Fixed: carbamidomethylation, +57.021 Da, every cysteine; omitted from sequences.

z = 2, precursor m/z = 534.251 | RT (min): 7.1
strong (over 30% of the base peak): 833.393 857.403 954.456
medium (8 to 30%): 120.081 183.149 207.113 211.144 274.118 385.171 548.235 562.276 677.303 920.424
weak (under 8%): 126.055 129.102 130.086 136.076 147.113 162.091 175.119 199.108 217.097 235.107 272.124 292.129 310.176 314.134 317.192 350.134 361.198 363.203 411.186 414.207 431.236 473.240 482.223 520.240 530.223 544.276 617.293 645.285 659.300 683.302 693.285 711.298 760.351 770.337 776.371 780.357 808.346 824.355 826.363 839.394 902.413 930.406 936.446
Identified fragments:
immonium F: 120.081
y1+: 175.119
a2+: 207.113
b2-H2O+: 217.097
b2+: 235.107
int. GVD: 272.124
b3-H2O+: 274.118
b3+: 292.129
y3+: 317.192
y4-NH3+: 414.207
y4+: 431.236
y5+: 562.276
y6+: 677.303
y7+: 776.371
y8+: 833.393
y9-H2O+: 902.413
y9+: 920.424
First choice: FSGVDMNAAR
Chance of being right: 0.99
PTMs: none | Formula: C44H70N14O15S | Intensity explained: 33% | Bonds covered: 8 of 9 | Measured neutral mass: 1066.487 Da | Residues whose order the peaks leave open: none

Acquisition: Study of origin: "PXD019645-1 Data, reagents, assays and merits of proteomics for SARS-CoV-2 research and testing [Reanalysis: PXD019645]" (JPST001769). The digestion used trypsin. Spectra from Orbitrap Fusion Lumos.